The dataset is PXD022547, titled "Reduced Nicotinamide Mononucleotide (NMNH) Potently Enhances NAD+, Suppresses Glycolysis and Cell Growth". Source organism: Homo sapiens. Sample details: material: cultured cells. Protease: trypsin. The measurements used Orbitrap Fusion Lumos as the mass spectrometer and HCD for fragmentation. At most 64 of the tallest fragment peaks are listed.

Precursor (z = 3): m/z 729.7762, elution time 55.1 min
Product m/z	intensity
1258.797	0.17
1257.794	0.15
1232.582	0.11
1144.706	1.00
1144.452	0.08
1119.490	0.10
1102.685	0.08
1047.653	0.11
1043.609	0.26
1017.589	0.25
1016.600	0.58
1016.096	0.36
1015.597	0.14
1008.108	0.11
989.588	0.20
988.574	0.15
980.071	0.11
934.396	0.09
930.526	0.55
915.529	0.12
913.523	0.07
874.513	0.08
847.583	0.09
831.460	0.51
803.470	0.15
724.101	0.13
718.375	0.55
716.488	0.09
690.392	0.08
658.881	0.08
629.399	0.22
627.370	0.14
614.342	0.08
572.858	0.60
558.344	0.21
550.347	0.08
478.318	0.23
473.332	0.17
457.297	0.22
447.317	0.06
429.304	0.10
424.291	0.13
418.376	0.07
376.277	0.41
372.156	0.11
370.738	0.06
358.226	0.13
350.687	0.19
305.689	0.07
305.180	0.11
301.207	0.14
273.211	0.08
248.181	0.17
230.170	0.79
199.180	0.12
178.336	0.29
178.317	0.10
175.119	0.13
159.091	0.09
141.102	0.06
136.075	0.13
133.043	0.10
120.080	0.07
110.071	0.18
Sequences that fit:
1. [TMT6plex]-AGVTC[Carbamidomethyl]IVLPAENK[TMT6plex]K[TMT6plex] (prob. 99%)
Mods: a TMT 6/10/11-plex tag on the N-terminus, carbamidomethylation on C5, a TMT 6/10/11-plex tag on K13 and a TMT 6/10/11-plex tag on K14
Elemental formula: C89[13C]12H174N21[15N]3O26S
Calculated monoisotopic mass: 2186.3065 Da
Measured neutral mass: 2186.307 Da
Order taken from the database: A10-E11, N12-K13
Peak assignments:
133.043 → Imm-C(cam)
230.170 → whole tag
273.211 → a1
301.207 → b1
358.226 → b2
376.277 → y1
424.291 → y3(2+)
429.304 → a3
457.297 → b3
558.344 → b4
572.858 → y6(2+)
629.399 → y7(2+)
718.375 → b5
724.101 → precursor-NH3(3+)
831.460 → b6
847.583 → y3
930.526 → b7
1043.609 → b8
1047.653 → y5
1144.706 → y6
1257.794 → y7
1258.797 → y7 M+1